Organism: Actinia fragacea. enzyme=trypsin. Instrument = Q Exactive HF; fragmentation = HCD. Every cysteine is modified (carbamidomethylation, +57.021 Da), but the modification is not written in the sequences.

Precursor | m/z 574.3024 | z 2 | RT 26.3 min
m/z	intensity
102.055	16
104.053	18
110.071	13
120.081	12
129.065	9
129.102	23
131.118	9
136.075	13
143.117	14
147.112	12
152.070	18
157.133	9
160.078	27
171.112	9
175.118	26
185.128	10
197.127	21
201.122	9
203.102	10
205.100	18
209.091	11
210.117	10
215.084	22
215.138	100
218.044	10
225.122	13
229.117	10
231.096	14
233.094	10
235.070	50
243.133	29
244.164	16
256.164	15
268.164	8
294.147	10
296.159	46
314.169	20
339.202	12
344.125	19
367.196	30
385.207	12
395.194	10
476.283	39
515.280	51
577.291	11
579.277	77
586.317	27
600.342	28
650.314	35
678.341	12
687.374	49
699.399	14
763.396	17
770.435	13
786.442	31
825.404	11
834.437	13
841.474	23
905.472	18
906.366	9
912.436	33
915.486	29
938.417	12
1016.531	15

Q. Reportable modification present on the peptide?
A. Yes, this peptide carries oxidation on M10.

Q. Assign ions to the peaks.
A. 147.112 (y1) | 294.147 (y2) | 395.194 (y3) | 579.277 (y5) | 650.314 (y6) | 763.396 (y7) | 834.437 (y8) | 905.472 (y9) | 243.133 (b2) | 314.169 (b3) | 385.207 (b4) | 129.102 (y1-H2O) | 515.280 (y5-CH4SO) | 586.317 (y6-CH4SO) | 699.399 (y7-CH4SO) | 770.435 (y8-CH4SO) | 841.474 (y9-CH4SO) | 225.122 (b2-H2O) | 296.159 (b3-H2O) | 367.196 (b4-H2O) | 102.055 (a1) | 215.138 (a2) | 256.164 (internal IAA) | 104.053 (immonium M)

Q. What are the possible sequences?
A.
#1 EIAALAPSTM(+15.99)K, firm

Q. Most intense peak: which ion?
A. That's a2 at m/z 215.138, in other words the first 2 residues (EI), charge 1+, minus CO.

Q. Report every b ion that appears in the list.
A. b2, b3 and b4.

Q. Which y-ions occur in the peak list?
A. y1, y2, y3, y5, y6, y7, y8 and y9.

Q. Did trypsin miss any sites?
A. There are none.